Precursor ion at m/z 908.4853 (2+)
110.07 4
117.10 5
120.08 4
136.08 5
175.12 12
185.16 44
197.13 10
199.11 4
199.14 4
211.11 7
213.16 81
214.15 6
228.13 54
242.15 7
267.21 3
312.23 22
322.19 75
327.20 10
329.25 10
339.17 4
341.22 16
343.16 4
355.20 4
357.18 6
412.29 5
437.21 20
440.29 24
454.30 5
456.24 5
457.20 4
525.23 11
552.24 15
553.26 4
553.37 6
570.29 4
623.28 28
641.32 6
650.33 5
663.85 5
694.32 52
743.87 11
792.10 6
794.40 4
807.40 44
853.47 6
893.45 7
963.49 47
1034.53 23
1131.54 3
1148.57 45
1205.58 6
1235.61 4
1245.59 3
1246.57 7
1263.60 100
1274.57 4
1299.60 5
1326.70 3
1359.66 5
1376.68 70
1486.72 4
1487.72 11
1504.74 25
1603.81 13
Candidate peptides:
  LVVQIDNAK[+27.9949]LAADDFR [90%]
Mods: formylation on K9
Chemical formula: C80H130N22O26
Theoretical neutral mass: 1814.9527 Da
Mass error: +1.9 ppm
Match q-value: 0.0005
Measured neutral mass: 1814.956 Da
Peak assignments: {"175.12": "y1+", "322.19": "y2+", "437.21": "y3+", "552.24": "y4+", "623.28": "y5+", "694.32": "y6+", "807.40": "y7+", "963.49": "y8+", "1034.53": "y9+", "1148.57": "y10+", "1263.60": "y11+", "1376.68": "y12+", "1504.74": "y13+", "1603.81": "y14+", "213.16": "b2+", "312.23": "b3+", "440.29": "b4+", "553.37": "b5+", "853.47": "b8+", "1131.54": "y10-NH3+", "1245.59": "y11-H2O+", "1246.57": "y11-NH3+", "1359.66": "y12-NH3+", "1486.72": "y13-H2O+", "1487.72": "y13-NH3+", "743.87": "y13-H2O++", "185.16": "a2+", "412.29": "a4+", "199.14": "VV internal", "214.15": "QI-CO internal", "228.13": "VQ internal", "242.15": "QI internal", "327.20": "VVQ internal", "341.22": "VQI internal", "343.16": "IDN internal", "357.18": "QID internal", "456.24": "VQID internal", "457.20": "DNAK[+27.9949] internal", "120.08": "immonium F"}

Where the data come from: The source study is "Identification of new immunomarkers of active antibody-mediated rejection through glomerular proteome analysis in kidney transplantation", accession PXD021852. Organism(s): Homo sapiens. Sample conditions: material: laser-microdissected glomeruli from FFPE kidney allograft biopsy. The sample was digested using trypsin. The measurements were made on Orbitrap Fusion Lumos.